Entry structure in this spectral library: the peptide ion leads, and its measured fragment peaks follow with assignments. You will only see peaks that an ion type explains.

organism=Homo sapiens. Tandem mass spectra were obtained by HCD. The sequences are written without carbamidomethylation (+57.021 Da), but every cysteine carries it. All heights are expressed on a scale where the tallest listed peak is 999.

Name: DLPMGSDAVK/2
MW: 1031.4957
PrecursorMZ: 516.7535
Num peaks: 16
129.102 75 y1-H2O
130.086 65 y1-NH3
147.113 113 y1
201.105 242 internal PM-CO
201.123 671 a2
229.100 85 internal PM
229.119 64 b2
246.181 45 y2
317.219 82 y3
331.125 62 internal GSDA
402.700 999 y8(2+)
488.181 90 internal PMGSD
559.219 85 internal PMGSDA
576.299 632 y6
707.339 560 y7
804.392 549 y8
Confidence: 99%

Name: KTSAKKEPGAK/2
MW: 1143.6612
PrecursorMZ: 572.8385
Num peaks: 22
129.102 999 y1-H2O
130.086 76 y1-NH3
147.113 177 y1
200.140 46 y2-H2O
212.141 48 b2-H2O
218.151 45 y2
230.150 43 b2
372.224 692 y4
458.265 283 y9(2+)
483.258 78 y5-H2O
499.786 266 b10(2+)
501.267 88 y5
508.791 681 y10(2+)
516.319 75 b5
563.832 717 parent-H2O(2+)
629.362 191 y6
755.438 150 b7-H2O
757.460 78 y7
773.451 229 b7
915.525 541 y9
998.556 148 b10
1016.570 417 y10
Confidence: 99%

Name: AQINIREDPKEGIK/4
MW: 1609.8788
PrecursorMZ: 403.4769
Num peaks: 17
129.102 381 y1-H2O
130.086 151 y1-NH3
147.113 191 y1
183.076 141 b2-NH3
200.103 254 b2
226.154 72 internal PK
317.219 63 y3
327.203 66 y6-H2O(2+)
336.208 999 y6(2+)
401.179 57 internal RED
428.251 83 y4-H2O
446.261 158 y4
514.262 60 internal IRED
525.303 62 internal PKEGI
574.357 229 y5
649.858 79 y11(2+)
671.410 60 y6
Confidence: 99%

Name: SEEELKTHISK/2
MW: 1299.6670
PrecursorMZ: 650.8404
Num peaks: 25
129.102 781 y1-H2O
130.086 205 y1-NH3
147.113 421 y1
189.087 600 a2
216.134 263 y2-H2O
217.082 911 b2
234.145 999 y2
259.092 246 internal EE
346.124 346 b3
347.228 269 y3
352.195 166 internal THI
475.165 335 b4
484.290 182 y4
533.799 269 y9-H2O(2+)
542.803 384 y9(2+)
577.786 176 b10(2+)
585.334 414 y5
641.838 371 parent-H2O(2+)
713.429 587 y6
826.516 469 y7
936.437 159 b8-H2O
954.451 319 b8
1039.544 207 a9
1067.535 470 b9
1084.597 448 y9
Confidence: 99%